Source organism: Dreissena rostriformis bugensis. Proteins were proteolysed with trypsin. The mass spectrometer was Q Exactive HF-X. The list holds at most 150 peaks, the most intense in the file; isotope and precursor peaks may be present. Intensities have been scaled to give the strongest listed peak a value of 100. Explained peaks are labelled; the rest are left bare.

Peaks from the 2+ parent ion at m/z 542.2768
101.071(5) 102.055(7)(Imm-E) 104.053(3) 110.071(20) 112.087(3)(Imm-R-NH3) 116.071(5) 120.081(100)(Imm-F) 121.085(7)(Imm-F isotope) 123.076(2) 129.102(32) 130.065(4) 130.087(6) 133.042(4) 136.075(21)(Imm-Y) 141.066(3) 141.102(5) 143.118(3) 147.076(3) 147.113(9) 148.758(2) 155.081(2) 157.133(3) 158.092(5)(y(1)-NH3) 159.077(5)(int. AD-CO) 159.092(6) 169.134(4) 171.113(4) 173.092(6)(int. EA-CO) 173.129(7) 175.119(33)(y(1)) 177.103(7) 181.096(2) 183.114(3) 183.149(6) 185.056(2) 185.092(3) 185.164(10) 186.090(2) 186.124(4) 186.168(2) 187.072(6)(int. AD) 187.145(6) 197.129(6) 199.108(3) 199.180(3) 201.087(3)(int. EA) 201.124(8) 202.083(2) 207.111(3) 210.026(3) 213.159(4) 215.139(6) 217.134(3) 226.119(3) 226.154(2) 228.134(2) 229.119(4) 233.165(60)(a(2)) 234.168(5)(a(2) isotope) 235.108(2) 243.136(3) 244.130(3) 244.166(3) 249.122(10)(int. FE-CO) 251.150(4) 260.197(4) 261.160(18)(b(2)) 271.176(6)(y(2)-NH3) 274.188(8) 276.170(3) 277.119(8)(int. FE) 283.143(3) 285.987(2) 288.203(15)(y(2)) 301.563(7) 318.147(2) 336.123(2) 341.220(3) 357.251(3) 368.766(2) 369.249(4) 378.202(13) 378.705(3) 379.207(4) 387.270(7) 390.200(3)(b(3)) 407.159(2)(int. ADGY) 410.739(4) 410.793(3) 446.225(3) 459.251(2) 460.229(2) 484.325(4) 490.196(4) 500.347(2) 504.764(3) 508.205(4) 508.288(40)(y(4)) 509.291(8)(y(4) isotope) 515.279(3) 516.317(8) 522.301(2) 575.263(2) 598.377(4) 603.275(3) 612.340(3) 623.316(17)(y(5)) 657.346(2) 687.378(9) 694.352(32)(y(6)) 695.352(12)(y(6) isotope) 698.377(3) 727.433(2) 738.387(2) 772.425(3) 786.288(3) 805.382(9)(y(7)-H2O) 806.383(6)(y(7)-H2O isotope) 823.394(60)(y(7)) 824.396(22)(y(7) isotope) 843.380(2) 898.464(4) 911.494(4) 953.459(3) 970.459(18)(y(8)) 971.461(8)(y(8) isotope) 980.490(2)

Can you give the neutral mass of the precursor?
Multiplying (m/z − 1.00728) by 2 gives a neutral mass of 1082.539 Da.

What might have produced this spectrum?
LFEADGYLR (prob. 0.99)

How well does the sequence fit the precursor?
Expected m/z 542.2771; deviation -0.6 ppm.